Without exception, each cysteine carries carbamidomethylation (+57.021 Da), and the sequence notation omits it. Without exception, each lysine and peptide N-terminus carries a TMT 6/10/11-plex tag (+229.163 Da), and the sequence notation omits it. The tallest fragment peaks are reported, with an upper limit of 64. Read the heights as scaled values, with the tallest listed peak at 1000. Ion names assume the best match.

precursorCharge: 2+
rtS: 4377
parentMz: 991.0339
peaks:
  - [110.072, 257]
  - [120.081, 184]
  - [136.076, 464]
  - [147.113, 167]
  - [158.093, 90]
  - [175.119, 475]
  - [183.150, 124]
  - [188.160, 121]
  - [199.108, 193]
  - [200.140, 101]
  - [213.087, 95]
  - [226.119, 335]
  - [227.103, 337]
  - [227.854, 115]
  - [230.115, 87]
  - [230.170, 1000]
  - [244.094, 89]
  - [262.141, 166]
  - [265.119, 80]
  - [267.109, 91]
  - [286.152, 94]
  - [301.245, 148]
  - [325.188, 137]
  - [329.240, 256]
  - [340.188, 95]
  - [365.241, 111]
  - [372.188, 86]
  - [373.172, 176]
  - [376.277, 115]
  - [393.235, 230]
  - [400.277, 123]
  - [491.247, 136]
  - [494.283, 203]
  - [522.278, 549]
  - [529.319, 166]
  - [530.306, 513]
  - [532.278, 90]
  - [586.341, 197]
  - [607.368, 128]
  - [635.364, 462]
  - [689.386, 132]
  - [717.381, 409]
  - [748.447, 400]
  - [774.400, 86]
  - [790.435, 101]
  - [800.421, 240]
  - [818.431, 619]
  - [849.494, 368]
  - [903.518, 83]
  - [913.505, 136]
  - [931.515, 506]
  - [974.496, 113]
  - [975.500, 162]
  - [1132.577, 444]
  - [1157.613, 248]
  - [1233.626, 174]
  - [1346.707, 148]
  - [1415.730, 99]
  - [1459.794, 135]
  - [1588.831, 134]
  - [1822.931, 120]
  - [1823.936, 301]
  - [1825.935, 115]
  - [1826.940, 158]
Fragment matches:
m/z 175.119: y1
m/z 530.306: y4
m/z 1132.577: y9
m/z 1233.626: y10
m/z 1346.707: y11
m/z 1459.794: y12
m/z 1588.831: y13
m/z 393.235: b1
m/z 522.278: b2
m/z 635.364: b3
m/z 748.447: b4
m/z 849.494: b5
m/z 158.093: y1-NH3
m/z 286.152: y2-NH3
m/z 365.241: a1
m/z 494.283: a2
m/z 607.368: a3
m/z 325.188: internal PQV
m/z 136.076: immonium Y
m/z 230.170: tag ion
Rank 1: YELLTPQVYDQVQR (confidence 0.99)
Molecular formula: C87[13C]4H142N21[15N]O27; Calculated monoisotopic mass: 1980.0519 Da; Explained intensity: 45%; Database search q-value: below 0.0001; Protein's organism: Drosophila melanogaster; Residues the ladder does not order: P6-D10, Q11-Q13

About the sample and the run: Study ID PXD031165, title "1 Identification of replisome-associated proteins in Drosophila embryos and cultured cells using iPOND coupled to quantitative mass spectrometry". Organism: Drosophila melanogaster. Sample details: extract: iPOND streptavidin pull-down of EdU-labelled nascent chromatin; multiplexed conditions: EdU pulse and thymidine chase replicates. Cleavage enzyme: trypsin. The experiment used HCD for fragmentation.